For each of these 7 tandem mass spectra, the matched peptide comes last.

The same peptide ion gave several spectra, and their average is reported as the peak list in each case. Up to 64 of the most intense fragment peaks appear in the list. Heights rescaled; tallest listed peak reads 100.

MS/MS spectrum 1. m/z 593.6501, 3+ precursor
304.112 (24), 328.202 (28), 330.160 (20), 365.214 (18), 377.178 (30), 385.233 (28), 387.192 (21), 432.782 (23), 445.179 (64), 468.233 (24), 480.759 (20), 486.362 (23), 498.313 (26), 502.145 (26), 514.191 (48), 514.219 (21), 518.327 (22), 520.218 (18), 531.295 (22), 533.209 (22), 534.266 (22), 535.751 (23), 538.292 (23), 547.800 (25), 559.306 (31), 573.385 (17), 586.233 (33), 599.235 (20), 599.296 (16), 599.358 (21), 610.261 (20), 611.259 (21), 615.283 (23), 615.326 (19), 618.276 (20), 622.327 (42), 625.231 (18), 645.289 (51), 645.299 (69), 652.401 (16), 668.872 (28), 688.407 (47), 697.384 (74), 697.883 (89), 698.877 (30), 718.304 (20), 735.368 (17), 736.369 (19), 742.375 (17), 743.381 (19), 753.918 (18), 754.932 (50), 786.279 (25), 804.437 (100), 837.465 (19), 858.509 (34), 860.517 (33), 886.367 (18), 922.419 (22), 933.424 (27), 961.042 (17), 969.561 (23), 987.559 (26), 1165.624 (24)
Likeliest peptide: NC(+57.02)GISIFEGLDSLLLK (highly likely)
Ion assignments: 486.362 -> y4, 573.385 -> y5, 688.407 -> y6, 858.509 -> y8, 987.559 -> y9, 445.179 -> b4, 645.299 -> b6, 969.561 -> y9-H2O, 559.306 -> y10-NH3 2+, 615.326 -> y11-H2O 2+, 514.219 -> b5-H2O, 304.112 -> a3

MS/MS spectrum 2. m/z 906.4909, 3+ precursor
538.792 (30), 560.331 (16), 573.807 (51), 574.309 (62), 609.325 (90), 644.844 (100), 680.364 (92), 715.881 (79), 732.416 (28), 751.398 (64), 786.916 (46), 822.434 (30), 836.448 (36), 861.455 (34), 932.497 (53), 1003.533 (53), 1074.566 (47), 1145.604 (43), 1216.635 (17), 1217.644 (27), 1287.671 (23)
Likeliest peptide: LLNLHSSAPAAAAAAAAAAAAAEATTSKPK (highly likely)
Ion assignments: 560.331 -> y5, 732.416 -> y7, 861.455 -> y8, 932.497 -> y9, 1003.533 -> y10, 1074.566 -> y11, 1145.604 -> y12, 1216.635 -> y13, 1287.671 -> y14, 836.448 -> b8, 573.807 -> b12 2+, 1217.644 -> b13, 609.325 -> b13 2+, 644.844 -> b14 2+, 680.364 -> b15 2+, 715.881 -> b16 2+, 751.398 -> b17 2+, 786.916 -> b18 2+, 822.434 -> b19 2+, 574.309 -> b12 2+ isotope

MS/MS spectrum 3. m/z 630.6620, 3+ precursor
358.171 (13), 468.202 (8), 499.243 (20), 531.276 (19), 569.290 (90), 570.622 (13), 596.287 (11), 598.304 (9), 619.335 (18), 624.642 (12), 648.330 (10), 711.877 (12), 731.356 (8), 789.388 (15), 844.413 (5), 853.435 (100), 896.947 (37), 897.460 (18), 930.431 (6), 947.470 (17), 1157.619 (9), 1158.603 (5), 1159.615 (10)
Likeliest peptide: PSPADKHPLAQETGGLSGK (highly likely)
Ion assignments: 619.335 -> y7, 947.470 -> y10, 1157.619 -> y12, 711.877 -> y14 2+, 853.435 -> y17 2+, 569.290 -> y17 3+, 896.947 -> y18 2+, 598.304 -> y18 3+, 468.202 -> b5, 596.287 -> b6, 731.356 -> y8-NH3, 930.431 -> y10-NH3, 844.413 -> y17-H2O 2+, 358.171 -> b7-H2O 2+, 499.243 -> b10-NH3 2+, 624.642 -> precursor-H2O 3+, 897.460 -> y18 2+ isotope, 1158.603 -> y12 isotope

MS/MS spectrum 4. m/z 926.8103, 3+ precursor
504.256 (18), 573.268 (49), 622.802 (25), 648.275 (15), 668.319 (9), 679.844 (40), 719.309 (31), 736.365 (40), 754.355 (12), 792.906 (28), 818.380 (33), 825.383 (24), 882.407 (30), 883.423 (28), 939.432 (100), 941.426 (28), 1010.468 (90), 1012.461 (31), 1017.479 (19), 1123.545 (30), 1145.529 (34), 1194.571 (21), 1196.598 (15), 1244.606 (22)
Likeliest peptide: MGMGTGLAVGAAAGVLGGLALAGGASYLEDK (highly likely)
Ion assignments: 504.256 -> y4, 754.355 -> y6, 825.383 -> y7, 882.407 -> y8, 939.432 -> y9, 1010.468 -> y10, 1123.545 -> y11, 1194.571 -> y12, 648.275 -> b7, 719.309 -> b8, 818.380 -> b9, 1017.479 -> b12, 1145.529 -> b14, 1244.606 -> b15, 883.423 -> y8 isotope

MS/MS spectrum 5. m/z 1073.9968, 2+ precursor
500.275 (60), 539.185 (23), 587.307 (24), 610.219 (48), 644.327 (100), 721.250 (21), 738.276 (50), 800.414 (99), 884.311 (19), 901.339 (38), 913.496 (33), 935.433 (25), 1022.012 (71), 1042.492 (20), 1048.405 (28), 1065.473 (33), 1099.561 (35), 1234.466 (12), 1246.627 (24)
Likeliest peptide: NYM(+15.99)NAQYFGEIGVGSPQQK (almost certain)
Ion assignments: 500.275 -> y4, 587.307 -> y5, 644.327 -> y6, 800.414 -> y8, 913.496 -> y9, 1099.561 -> y11, 1246.627 -> y12, 935.433 -> y17 2+, 539.185 -> b4, 610.219 -> b5, 738.276 -> b6, 901.339 -> b7, 1048.405 -> b8, 1234.466 -> b10, 721.250 -> b6-NH3, 884.311 -> b7-NH3, 1065.473 -> precursor-NH3 2+

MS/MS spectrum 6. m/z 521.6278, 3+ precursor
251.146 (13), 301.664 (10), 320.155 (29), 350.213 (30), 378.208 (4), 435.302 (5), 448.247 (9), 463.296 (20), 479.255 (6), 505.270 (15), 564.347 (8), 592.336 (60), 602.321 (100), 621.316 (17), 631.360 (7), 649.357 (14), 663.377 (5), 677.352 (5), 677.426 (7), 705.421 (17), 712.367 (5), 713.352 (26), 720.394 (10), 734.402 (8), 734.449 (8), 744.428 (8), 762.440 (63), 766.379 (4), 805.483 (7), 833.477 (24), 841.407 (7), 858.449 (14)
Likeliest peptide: LHVIELGAQPGKPGF (almost certain)
Ion assignments: 320.155 -> y3, 448.247 -> y4, 505.270 -> y5, 602.321 -> y6, 301.664 -> y6 2+, 251.146 -> b2, 350.213 -> b3, 463.296 -> b4, 592.336 -> b5, 705.421 -> b6, 762.440 -> b7, 833.477 -> b8, 713.352 -> y7-NH3, 841.407 -> y9-NH3, 744.428 -> b7-H2O, 435.302 -> a4, 564.347 -> a5, 677.426 -> a6, 734.449 -> a7, 805.483 -> a8, 479.255 -> HVIE internal

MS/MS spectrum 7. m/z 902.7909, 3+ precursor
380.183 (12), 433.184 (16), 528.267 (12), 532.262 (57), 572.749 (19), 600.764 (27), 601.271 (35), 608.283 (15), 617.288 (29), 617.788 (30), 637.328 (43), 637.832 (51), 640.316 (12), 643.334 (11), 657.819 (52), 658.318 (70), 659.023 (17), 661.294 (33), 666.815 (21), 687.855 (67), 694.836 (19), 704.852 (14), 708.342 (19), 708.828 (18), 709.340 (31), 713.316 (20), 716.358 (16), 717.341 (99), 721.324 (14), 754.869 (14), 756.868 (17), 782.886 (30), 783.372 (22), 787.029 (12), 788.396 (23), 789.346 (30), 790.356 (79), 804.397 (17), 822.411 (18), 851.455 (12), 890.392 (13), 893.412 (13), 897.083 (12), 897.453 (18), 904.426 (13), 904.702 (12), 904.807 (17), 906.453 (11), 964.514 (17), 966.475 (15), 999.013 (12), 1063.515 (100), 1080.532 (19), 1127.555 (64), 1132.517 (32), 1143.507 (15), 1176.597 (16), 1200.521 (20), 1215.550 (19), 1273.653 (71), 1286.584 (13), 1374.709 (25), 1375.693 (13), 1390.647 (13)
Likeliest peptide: PGFMVEGATLETVTPIPYDVVN(+0.98)DLK (highly likely)
Ion assignments: 966.475 -> y8, 1063.515 -> y9, 1176.597 -> y10, 1273.653 -> y11, 637.328 -> y11 2+, 1374.709 -> y12, 687.855 -> y12 2+, 433.184 -> b4, 661.294 -> b6, 789.346 -> b8, 890.392 -> b9, 1132.517 -> b11, 1215.550 -> b12-H2O, 637.832 -> y11 2+ isotope, 1375.693 -> y12 isotope

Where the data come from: This sample is of Zea mays origin. Fragmented by CID.